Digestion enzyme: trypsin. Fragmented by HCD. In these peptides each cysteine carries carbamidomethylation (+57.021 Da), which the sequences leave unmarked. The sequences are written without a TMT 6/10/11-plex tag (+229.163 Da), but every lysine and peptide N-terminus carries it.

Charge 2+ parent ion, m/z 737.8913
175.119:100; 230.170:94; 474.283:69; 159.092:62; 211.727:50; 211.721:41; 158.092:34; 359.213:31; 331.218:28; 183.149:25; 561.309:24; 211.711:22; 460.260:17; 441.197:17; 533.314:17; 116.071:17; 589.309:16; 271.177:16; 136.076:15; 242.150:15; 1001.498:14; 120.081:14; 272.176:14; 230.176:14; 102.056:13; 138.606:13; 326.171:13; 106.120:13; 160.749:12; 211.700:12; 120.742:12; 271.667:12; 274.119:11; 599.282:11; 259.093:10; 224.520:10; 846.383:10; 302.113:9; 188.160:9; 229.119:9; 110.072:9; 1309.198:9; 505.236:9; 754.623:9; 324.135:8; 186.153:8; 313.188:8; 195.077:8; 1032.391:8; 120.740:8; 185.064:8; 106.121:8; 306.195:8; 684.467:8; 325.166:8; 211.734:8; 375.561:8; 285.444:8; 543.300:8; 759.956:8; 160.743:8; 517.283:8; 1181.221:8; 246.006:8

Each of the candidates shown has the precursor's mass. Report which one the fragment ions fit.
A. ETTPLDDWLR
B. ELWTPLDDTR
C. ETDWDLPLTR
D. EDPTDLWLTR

The peptide is ETTPLDDWLR (A).

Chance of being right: 99%
Annotation:
m/z 102.056: imm E
m/z 158.092: y1-17
m/z 159.092: imm W
m/z 175.119: y1
m/z 230.170: tag ion
m/z 271.177: y2-17
m/z 326.171: int PLD
m/z 331.218: a1
m/z 359.213: b1
m/z 441.197: int PLDD
m/z 460.260: b2
m/z 474.283: y3
m/z 533.314: a3
m/z 543.300: b3-18
m/z 561.309: b3
m/z 589.309: y4
m/z 1001.498: b7